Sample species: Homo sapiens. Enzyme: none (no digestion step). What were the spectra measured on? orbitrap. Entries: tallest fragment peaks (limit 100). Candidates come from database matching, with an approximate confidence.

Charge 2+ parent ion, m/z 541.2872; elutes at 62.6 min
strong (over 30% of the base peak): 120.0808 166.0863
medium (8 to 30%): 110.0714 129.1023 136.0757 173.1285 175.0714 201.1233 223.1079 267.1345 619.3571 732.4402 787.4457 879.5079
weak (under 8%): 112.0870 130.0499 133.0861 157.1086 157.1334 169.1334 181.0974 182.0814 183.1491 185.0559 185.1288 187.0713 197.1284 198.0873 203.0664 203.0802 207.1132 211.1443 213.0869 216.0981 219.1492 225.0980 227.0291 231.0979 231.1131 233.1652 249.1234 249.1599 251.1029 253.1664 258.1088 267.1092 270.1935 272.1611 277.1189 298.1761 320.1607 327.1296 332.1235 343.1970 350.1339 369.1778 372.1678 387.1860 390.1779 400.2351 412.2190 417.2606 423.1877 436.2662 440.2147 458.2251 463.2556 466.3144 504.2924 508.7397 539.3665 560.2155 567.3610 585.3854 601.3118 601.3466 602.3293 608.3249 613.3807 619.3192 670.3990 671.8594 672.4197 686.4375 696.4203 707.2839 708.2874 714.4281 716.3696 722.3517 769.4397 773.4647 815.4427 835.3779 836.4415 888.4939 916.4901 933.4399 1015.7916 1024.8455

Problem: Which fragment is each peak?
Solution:
166.0863  y1 +F
267.1345  y2 +T
463.2556  y4 +PV
619.3571  y5 +R
732.4402  y6 +I
879.5079  y7 +F
203.0664  b2 +DS
350.1339  b3 +F
619.3192  b5 +IR
716.3696  b6 +P
815.4427  b7 +V
916.4901  b8 +T
249.1234  y2-H2O
601.3466  y5-H2O
602.3293  y5-NH3
714.4281  y6-H2O
185.0559  b2-H2O
332.1235  b3-H2O
601.3118  b5-H2O
175.0714  a2
787.4457  a7
888.4939  a8
169.1334  internal-PV-CO
173.1285  internal-VT-CO
197.1284  internal-PV
201.1233  internal-VT
270.1935  internal-IR
298.1761  internal-PVT
417.2606  internal-FIR
466.3144  internal-IRPV
504.2924  internal-SFIR
112.0870  imm(R-NH3)
120.0808  imm(F)

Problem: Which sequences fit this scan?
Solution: DSFIRPVTF (99%)

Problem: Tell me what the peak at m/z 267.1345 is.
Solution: The peak at m/z 267.1345 belongs to y2, i.e. the last 2 residues (TF), charge 1+.